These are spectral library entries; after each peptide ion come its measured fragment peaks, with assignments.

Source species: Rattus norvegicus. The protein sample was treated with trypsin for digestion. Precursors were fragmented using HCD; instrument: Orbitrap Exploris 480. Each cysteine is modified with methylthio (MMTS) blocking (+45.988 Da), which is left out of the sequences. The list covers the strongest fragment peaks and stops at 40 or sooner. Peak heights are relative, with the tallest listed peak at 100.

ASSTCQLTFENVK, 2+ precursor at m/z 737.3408
120.081  74 imm F
147.113  22 y1
159.076  13 b2
186.124  9
196.145  14
197.129  28
214.155  76
224.139  20
225.124  12
227.102  9
242.150  50
276.133  42
344.197  9
372.193  16
373.208  100
389.218  39
474.258  15
489.267  9 y4
499.267  9
500.252  21
517.280  11
613.342  13
636.334  16 y5
642.346  40
719.871  10
728.378  92
730.393  9
844.402  80
850.462  26 y7
957.488  73
978.521  16 y8
1067.544  9
1068.522  30
1083.546  14
1085.549  44
1127.513  20 y9
1128.534  9
1232.619  76
1315.613  9 y11
1345.716  8
Estimated probability: 0.99

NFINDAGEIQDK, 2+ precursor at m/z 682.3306
120.081  21 imm F
129.102  3 y1-H2O
130.065  4
130.085  3 y1-NH3
147.113  5 y1
175.087  5
217.097  8
228.135  4 int. IN
233.164  7
234.123  100 a2
245.093  3 b2-NH3
262.117  55 b2
330.180  3
343.161  3 int. IND
357.190  4 b3-H2O
358.177  4 b3-NH3
372.189  6 y3-H2O
373.178  5
375.202  27 b3
390.197  13 y3
487.175  5
503.281  13 y4
600.264  5
625.296  15
630.297  4
632.322  6 y5
649.845  3
650.348  4
689.345  25 y6
760.382  27 y7
875.410  26 y8
971.450  4 y9-H2O
972.428  9 y9-NH3
989.453  78 y9
1000.439  3
1005.501  3
1085.519  5 y10-NH3
1102.536  52
1113.506  3
1259.593  7
Estimated probability: 0.99

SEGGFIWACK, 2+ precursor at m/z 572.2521
120.081  20 imm F
126.055  16
129.102  6 y1-H2O
136.076  5
143.118  10
147.112  8 y1
154.050  17
159.091  6 imm W
171.076  24
171.113  6
175.119  6
189.087  100 a2
211.144  7
215.139  6
217.082  49 b2
243.132  6
262.118  7 int. GGF
274.104  5 b3
284.198  5
296.110  15 y2
347.208  4
358.212  4
359.218  8
367.147  20 y3
373.153  4
375.201  7 int. GGFI
458.296  6
459.279  6
553.227  39 y4
561.283  5
604.327  5
632.316  10
643.390  8
666.309  18 y5
730.422  24
813.374  7 y6
859.462  27
870.398  11 y7
927.421  82 y8
972.552  6
Estimated probability: 0.99

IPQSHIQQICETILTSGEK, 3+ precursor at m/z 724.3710
120.081  12
130.065  9
136.076  10
147.113  9 y1
159.092  40
255.150  20
272.176  79
283.144  17
300.171  64
410.209  37
413.255  17
420.210  10 y4
452.754  18
466.751  43 b8++
521.258  20 y5
538.253  13
563.296  11 b5
568.808  14
634.342  32 y6
667.294  12
716.365  13
747.422  16 y7
804.438  11 b7
819.408  11
823.384  38
848.473  25 y8
887.404  12
888.410  16
894.419  42
909.433  67
932.495  21 b8
965.459  52
977.516  20 y9
1029.510  17 y18++
1036.495  64
1088.521  12
1126.512  48 y10
1149.580  100
1239.594  10 y11
1262.668  13
Estimated probability: 0.99